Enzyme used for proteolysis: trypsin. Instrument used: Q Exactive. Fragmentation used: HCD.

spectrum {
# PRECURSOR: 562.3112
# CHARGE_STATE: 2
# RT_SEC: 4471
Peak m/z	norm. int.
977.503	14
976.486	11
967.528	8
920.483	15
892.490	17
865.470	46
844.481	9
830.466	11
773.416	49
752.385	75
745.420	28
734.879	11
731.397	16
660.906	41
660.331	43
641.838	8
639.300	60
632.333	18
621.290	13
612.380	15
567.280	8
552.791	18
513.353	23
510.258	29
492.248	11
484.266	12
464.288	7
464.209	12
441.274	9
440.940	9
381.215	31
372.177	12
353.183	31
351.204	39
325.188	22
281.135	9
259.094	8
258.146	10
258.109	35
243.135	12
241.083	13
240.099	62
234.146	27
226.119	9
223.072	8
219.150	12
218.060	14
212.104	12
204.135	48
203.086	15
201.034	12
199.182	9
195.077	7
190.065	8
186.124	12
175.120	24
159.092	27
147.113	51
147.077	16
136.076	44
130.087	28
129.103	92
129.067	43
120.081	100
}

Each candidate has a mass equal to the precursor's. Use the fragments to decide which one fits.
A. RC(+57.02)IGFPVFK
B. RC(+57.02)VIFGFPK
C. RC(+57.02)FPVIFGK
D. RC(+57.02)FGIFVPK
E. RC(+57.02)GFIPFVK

Pick C, RC(+57.02)FPVIFGK. The number of matched b and y ions is 3 for A, 3 for B, 10 for C, 4 for D and 3 for E.

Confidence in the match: near certain, 99%
Fragment ions: 120.08 is immonium F; 129.10 is y1-H2O; 130.09 is y1-NH3; 147.11 is y1; 186.12 is y2-H2O; 204.14 is y2; 281.14 is b4²⁺; 351.20 is y3; 464.21 is b3; 464.29 is y4; 632.33 is a5; 660.33 is b5; 745.42 is a6; 773.42 is b6; 892.49 is a7; 920.48 is b7; 977.50 is b8